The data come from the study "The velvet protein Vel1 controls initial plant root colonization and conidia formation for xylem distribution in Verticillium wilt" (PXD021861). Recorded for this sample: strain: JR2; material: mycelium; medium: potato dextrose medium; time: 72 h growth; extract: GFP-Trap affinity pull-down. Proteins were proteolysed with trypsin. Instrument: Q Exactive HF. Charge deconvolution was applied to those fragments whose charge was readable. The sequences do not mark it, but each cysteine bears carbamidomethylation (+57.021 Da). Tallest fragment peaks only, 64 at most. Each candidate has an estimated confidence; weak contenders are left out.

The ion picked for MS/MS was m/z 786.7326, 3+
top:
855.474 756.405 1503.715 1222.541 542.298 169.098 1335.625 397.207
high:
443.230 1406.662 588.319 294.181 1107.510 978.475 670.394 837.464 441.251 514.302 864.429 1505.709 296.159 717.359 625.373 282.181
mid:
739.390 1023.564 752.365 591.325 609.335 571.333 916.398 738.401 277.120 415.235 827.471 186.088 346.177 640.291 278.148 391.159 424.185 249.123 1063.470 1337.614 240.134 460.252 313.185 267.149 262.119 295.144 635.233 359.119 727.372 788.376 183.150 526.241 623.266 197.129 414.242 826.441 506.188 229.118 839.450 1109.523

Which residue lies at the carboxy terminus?
Lysine [K].

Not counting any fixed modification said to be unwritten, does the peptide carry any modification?
Modifications to report: none.

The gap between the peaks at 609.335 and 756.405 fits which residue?
Between the peaks lies a gap of 147.070, matching phenylalanine (F), for which the residue mass is 147.068.

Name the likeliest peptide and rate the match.
GQKPPTFVPALDENFEFFFK
P(correct): 0.99

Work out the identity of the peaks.
169.10 internal-PA; 186.09 b(2); 197.13 internal-VP; 229.12 internal-LD; 249.12 internal-TF; 262.12 internal-NF; 267.15 internal-FF-CO; 277.12 internal-FE; 278.15 internal-PPT-H2O; 282.18 internal-PAL; 294.18 y(2); 295.14 internal-FF; 296.16 internal-PPT; 346.18 internal-PTF; 359.12 internal-DEN; 391.16 internal-ENF; 397.21 internal-PALD; 415.24 internal-FVPA; 424.19 internal-FEF; 441.25 y(3); 443.23 internal-PPTF; 506.19 internal-DENF; 542.30 internal-PPTFV; 588.32 y(4); 591.33 b(6)-H2O; 609.34 b(6); 640.29 internal-PALDEN; 717.36 y(5); 738.40 b(7)-H2O; 752.37 y(12)++; 756.41 b(7); 837.46 b(8)-H2O; 855.47 b(8); 864.43 y(6); 978.48 y(7); 1023.56 b(10); 1107.51 y(8); 1222.54 y(9); 1335.63 y(10); 1406.66 y(11); 1503.72 y(12)

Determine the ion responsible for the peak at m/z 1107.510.
The m/z 1107.510 peak is y(8), meaning the last 8 residues (ENFEFFFK), charge 1+.

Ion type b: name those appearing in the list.
b2, b6, b7, b8 and b10.